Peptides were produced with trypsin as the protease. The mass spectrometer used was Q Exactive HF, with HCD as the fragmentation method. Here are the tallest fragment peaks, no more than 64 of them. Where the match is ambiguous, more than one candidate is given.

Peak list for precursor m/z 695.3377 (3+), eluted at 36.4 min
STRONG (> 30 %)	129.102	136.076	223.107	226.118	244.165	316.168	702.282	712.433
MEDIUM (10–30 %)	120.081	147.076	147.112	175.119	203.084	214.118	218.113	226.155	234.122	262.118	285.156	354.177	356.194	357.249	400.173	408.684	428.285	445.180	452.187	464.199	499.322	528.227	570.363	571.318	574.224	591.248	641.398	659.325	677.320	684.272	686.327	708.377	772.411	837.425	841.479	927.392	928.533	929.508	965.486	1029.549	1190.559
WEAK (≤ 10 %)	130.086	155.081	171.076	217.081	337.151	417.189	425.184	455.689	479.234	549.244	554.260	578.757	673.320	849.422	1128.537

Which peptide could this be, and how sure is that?
#1 SYGHEQPQQTSEAAAAALPK (confidence 0.99)

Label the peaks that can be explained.
y1-18 (129.102) | y1-17 (130.086) | Imm-Y (136.076) | y1 (147.112) | AAA internal (214.118) | SE internal (217.081) | a2 (223.107) | QP internal (226.118) | y2-18 (226.155) | y2 (244.165) | AAAA internal (285.156) | QPQ internal (354.177) | y3 (357.249) | b7^2+ (400.173) | a4 (417.189) | y4 (428.285) | b4 (445.180) | GHEQ internal (452.187) | b8-17^2+ (455.689) | b8^2+ (464.199) | y5 (499.322) | b9^2+ (528.227) | y6 (570.363) | b5 (574.224) | b10^2+ (578.757) | y7 (641.398) | b6-18 (684.272) | b6 (702.282) | y8 (712.433) | y9 (841.479) | b8 (927.392) | y11 (1029.549)

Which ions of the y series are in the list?
y1, y2, y3, y4, y5, y6, y7, y8, y9 and y11.

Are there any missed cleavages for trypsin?
No missed sites.